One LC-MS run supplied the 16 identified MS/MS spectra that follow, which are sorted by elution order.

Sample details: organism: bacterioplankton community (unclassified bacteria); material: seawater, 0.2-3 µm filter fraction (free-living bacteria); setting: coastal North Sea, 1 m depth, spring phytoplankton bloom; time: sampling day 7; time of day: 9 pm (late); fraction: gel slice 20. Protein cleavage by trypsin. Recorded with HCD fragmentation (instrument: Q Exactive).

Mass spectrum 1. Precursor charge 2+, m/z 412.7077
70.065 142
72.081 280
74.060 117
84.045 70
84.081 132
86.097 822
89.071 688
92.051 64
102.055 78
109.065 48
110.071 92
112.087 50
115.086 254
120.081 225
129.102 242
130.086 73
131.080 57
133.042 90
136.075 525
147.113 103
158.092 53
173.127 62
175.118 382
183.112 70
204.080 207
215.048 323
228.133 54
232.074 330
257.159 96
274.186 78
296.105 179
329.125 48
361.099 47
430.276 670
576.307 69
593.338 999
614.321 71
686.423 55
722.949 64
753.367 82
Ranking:
1. AC[+57.0215]YGVVR	95%
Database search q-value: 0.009
Peaks accounted for: 175.12 = y1, 274.19 = y2, 430.28 = y4, 593.34 = y5, 753.37 = y6, 232.07 = b2, 158.09 = y1-NH3, 257.16 = y2-NH3, 576.31 = y5-NH3, 204.08 = a2, 72.08 = imm. V, 112.09 = imm. R-NH3, 133.04 = imm. C(cam), 136.08 = imm. Y

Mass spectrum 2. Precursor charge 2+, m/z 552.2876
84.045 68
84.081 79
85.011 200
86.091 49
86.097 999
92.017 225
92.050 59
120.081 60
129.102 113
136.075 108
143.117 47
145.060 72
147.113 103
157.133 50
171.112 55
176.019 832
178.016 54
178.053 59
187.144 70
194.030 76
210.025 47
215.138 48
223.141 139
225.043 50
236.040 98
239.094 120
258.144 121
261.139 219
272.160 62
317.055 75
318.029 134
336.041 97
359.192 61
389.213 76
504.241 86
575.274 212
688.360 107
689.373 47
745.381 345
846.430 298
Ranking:
1. SGLTGLADNQK	99%
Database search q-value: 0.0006
Peaks accounted for: 147.11 = y1, 389.21 = y3, 504.24 = y4, 575.27 = y5, 688.36 = y6, 745.38 = y7, 846.43 = y8, 145.06 = b2, 258.14 = b3, 359.19 = b4, 129.10 = y1-H2O, 143.12 = internal GL-CO, 171.11 = internal GL, 187.14 = internal LT-CO, 215.14 = internal LT, 272.16 = internal GLT, 84.05 = imm. Q-NH3, 84.08 = imm. K-NH3, 86.10 = imm. L/I

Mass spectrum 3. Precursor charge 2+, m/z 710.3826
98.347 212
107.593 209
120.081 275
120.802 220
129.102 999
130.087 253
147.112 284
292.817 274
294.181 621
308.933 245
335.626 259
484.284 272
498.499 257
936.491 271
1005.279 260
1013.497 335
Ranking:
1. KNAAVAQTNDIFK	90%
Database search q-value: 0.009
Peaks accounted for: 147.11 = y1, 294.18 = y2, 936.49 = y8, 484.28 = b5, 1013.50 = b10, 129.10 = y1-H2O, 130.09 = y1-NH3, 120.08 = imm. F

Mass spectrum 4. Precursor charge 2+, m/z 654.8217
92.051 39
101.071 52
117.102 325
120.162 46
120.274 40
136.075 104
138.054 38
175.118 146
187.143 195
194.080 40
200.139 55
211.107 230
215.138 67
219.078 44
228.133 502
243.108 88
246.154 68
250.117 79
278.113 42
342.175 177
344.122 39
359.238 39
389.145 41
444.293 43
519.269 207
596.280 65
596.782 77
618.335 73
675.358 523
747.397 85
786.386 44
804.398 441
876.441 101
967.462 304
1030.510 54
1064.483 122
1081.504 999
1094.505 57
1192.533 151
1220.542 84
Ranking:
1. VQNYEGVC[+57.0215]IAR	99%
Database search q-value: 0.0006
Peaks accounted for: 175.12 = y1, 246.15 = y2, 359.24 = y3, 519.27 = y4, 618.34 = y5, 675.36 = y6, 804.40 = y7, 967.46 = y8, 1081.50 = y9, 228.13 = b2, 342.18 = b3, 786.39 = y7-H2O, 1064.48 = y9-NH3, 1192.53 = y10-NH3, 596.28 = y10-H2O²⁺, 211.11 = b2-NH3, 200.14 = a2, 243.11 = internal QN, 250.12 = internal NY-CO, 278.11 = internal NY, 101.07 = imm. Q, 136.08 = imm. Y, 596.78 = y10-H2O²⁺ M+1
Probable co-eluting peptide: TIAM[+15.9949]ESTDGLVR (2+, m/z 654.83): 215.14 = b2, 444.29 = y4, 747.40 = y7, 876.44 = y8, 1094.51 = y10

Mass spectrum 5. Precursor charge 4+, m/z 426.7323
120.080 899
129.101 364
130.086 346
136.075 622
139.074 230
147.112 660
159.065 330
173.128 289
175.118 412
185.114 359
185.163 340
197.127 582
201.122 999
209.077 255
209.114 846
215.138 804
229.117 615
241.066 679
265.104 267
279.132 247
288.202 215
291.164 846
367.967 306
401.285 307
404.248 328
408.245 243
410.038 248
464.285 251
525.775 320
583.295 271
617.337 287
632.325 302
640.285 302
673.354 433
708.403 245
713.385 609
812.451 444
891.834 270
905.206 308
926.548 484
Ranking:
1. VELENGHIVTAHISGK	90%
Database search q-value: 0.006
Peaks accounted for: 147.11 = y1, 291.16 = y3, 404.25 = y4, 713.39 = y7, 812.45 = y8, 617.34 = y12²⁺, 229.12 = b2, 129.10 = y1-H2O, 130.09 = y1-NH3, 673.35 = y13-NH3²⁺, 201.12 = a2

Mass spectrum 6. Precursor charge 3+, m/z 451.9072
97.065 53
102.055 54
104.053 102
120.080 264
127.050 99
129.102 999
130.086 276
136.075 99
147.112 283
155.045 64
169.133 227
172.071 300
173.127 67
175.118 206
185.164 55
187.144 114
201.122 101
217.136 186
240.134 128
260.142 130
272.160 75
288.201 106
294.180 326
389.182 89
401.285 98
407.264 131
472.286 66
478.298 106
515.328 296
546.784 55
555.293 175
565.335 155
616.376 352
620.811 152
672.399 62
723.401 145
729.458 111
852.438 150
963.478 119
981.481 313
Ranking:
1. IMKEEGTSALFK	99%
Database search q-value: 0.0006
Peaks accounted for: 147.11 = y1, 294.18 = y2, 407.26 = y3, 478.30 = y4, 565.34 = y5, 723.40 = y7, 852.44 = y8, 981.48 = y9, 555.29 = y10²⁺, 620.81 = y11²⁺, 129.10 = y1-H2O, 130.09 = y1-NH3, 963.48 = y9-H2O, 546.78 = y10-NH3²⁺, 217.14 = a2, 260.14 = internal MK, 272.16 = internal SAL, 389.18 = internal MKE, 102.06 = imm. E, 104.05 = imm. M, 120.08 = imm. F

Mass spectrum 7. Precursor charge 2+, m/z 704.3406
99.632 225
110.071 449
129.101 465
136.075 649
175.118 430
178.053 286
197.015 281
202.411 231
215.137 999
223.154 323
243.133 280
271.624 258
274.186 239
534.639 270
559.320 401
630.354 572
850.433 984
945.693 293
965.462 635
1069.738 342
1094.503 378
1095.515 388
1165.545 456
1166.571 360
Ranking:
1. ELAEDGYAGVEVR	99%
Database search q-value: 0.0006
Peaks accounted for: 175.12 = y1, 274.19 = y2, 559.32 = y5, 630.35 = y6, 850.43 = y8, 965.46 = y9, 1094.50 = y10, 1165.55 = y11, 243.13 = b2, 215.14 = a2, 136.08 = imm. Y, 1095.52 = y10 M+1

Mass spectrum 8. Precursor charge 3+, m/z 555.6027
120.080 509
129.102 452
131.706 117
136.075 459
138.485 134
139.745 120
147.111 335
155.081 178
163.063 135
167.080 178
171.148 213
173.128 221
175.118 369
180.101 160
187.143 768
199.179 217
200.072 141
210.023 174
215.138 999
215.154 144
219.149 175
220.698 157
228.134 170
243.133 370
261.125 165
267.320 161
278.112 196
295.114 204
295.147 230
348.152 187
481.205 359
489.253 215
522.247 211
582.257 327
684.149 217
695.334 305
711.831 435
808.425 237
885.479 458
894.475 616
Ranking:
1. LESFNHELLTSSC[+57.0215]K	90%
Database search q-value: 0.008
Peaks accounted for: 147.11 = y1, 481.21 = y4, 582.26 = y5, 695.33 = y6, 808.43 = y7, 711.83 = y12²⁺, 243.13 = b2, 129.10 = y1-H2O, 215.14 = a2, 120.08 = imm. F

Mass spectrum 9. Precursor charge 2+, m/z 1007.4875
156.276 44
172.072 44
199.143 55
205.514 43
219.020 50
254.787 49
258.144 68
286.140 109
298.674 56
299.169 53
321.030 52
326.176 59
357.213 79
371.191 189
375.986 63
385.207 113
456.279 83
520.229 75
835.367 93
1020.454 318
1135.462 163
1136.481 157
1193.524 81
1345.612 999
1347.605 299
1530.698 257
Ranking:
1. VVDGIGQPIDGGASLDNC[+57.0215]AR	90%
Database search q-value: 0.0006
Peaks accounted for: 520.23 = y4, 835.37 = y7, 1020.45 = y10, 1135.46 = y11, 1345.61 = y13, 1530.70 = y15, 199.14 = b2, 371.19 = b4, 286.14 = internal DGI, 299.17 = internal IGQ, 385.21 = internal VDGI

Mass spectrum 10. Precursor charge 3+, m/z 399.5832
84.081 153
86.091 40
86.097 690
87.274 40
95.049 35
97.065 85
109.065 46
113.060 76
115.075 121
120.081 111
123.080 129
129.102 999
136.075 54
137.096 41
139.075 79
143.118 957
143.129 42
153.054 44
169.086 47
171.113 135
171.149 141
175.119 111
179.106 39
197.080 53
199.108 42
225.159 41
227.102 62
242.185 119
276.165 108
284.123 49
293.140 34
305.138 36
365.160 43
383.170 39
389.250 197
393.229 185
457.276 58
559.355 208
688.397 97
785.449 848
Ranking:
1. AVLKPEGLLTR	99%
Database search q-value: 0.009
Peaks accounted for: 175.12 = y1, 276.17 = y2, 389.25 = y3, 559.36 = y5, 688.40 = y6, 785.45 = y7, 393.23 = y7²⁺, 457.28 = y8²⁺, 171.11 = b2, 143.12 = a2, 199.11 = internal PE-CO, 227.10 = internal PE, 242.19 = internal LK, 284.12 = internal PEG, 84.08 = imm. K-NH3, 86.10 = imm. L/I

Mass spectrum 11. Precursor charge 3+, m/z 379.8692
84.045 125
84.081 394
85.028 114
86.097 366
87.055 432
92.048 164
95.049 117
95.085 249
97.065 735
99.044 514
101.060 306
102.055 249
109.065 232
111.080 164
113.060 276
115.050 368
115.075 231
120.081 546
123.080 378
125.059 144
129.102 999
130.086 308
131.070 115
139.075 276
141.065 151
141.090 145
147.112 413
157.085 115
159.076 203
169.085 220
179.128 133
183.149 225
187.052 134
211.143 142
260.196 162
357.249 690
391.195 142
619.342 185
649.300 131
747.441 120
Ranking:
1. GADFKFDPLK	99%
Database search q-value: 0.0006
Peaks accounted for: 147.11 = y1, 260.20 = y2, 357.25 = y3, 179.13 = y3²⁺, 619.34 = y5, 747.44 = y6, 129.10 = y1-H2O, 130.09 = y1-NH3, 649.30 = b6-NH3, 391.20 = internal DFK, 84.08 = imm. K-NH3, 86.10 = imm. L/I, 120.08 = imm. F

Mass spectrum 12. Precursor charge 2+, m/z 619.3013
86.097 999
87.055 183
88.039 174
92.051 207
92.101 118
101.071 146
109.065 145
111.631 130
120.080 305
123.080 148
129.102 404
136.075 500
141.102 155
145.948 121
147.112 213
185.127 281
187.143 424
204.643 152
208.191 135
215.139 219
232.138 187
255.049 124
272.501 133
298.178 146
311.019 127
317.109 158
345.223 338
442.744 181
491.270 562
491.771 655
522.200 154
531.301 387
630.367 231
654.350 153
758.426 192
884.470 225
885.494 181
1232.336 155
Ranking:
1. SDNYQVWLGR	99%
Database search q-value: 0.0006
Peaks accounted for: 232.14 = y2, 345.22 = y3, 531.30 = y4, 630.37 = y5, 758.43 = y6, 317.11 = b3, 86.10 = imm. L/I, 87.06 = imm. N, 88.04 = imm. D, 101.07 = imm. Q, 136.08 = imm. Y

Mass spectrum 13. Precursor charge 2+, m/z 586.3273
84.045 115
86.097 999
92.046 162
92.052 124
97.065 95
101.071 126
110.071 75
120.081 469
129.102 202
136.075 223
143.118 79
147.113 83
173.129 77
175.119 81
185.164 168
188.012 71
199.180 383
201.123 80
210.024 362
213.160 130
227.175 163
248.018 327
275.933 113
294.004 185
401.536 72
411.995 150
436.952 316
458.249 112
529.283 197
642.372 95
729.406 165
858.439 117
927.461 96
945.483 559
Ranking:
1. LLSESIAPWR	99%
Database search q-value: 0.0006
Peaks accounted for: 175.12 = y1, 458.25 = y3, 529.28 = y4, 642.37 = y5, 729.41 = y6, 858.44 = y7, 945.48 = y8, 227.18 = b2, 927.46 = y8-H2O, 199.18 = a2, 173.13 = internal LS-CO, 201.12 = internal LS, 84.05 = imm. E-H2O, 86.10 = imm. L/I

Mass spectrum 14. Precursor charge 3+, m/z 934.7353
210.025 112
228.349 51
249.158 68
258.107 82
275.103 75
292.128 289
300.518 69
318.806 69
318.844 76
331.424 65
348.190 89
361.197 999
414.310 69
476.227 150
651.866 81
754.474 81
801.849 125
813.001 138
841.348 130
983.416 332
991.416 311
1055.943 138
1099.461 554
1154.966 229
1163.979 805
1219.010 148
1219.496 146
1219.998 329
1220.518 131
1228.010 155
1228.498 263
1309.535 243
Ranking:
1. ALYQESEDTYYRANDAASYDDWR	90%
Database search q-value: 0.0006
Peaks accounted for: 361.20 = y2, 476.23 = y3, 841.35 = y6, 983.42 = y8, 801.85 = y13²⁺, 991.42 = y16²⁺, 1055.94 = y17²⁺, 1099.46 = y18²⁺, 1228.01 = y20²⁺, 1309.54 = y21²⁺, 348.19 = b3, 1163.98 = b20²⁺, 1219.01 = y20-H2O²⁺, 1219.50 = y20-NH3²⁺, 1154.97 = b20-H2O²⁺, 258.11 = internal QE, 292.13 = internal YQ, 1220.00 = y20-NH3²⁺ M+1

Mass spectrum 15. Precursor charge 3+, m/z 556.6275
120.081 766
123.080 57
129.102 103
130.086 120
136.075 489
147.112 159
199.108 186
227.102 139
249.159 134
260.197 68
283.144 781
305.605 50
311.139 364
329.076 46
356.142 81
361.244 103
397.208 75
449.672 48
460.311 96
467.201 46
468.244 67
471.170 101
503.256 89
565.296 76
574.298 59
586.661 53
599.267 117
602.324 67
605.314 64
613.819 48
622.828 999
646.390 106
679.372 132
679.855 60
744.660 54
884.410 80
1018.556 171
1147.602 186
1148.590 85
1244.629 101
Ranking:
1. FYIPEEDKWVTLK	99%
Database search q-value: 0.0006
Peaks accounted for: 147.11 = y1, 260.20 = y2, 361.24 = y3, 460.31 = y4, 646.39 = y5, 1018.56 = y8, 1147.60 = y9, 574.30 = y9²⁺, 622.83 = y10²⁺, 679.37 = y11²⁺, 311.14 = b2, 129.10 = y1-H2O, 130.09 = y1-NH3, 565.30 = y9-H2O²⁺, 613.82 = y10-H2O²⁺, 503.26 = b4-H2O, 283.14 = a2, 199.11 = internal PE-CO, 227.10 = internal PE, 356.14 = internal PEE, 471.17 = internal PEED, 599.27 = internal PEEDK, 120.08 = imm. F, 136.08 = imm. Y

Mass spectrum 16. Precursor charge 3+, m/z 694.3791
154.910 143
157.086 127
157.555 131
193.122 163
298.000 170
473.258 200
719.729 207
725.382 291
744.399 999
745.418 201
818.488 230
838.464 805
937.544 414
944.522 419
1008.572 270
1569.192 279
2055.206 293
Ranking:
1. KPEIDAALVAESIAQQLER	90%
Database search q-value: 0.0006
Peaks accounted for: 744.40 = y6, 944.52 = y8, 725.38 = b7, 838.46 = b8, 937.54 = b9, 1008.57 = b10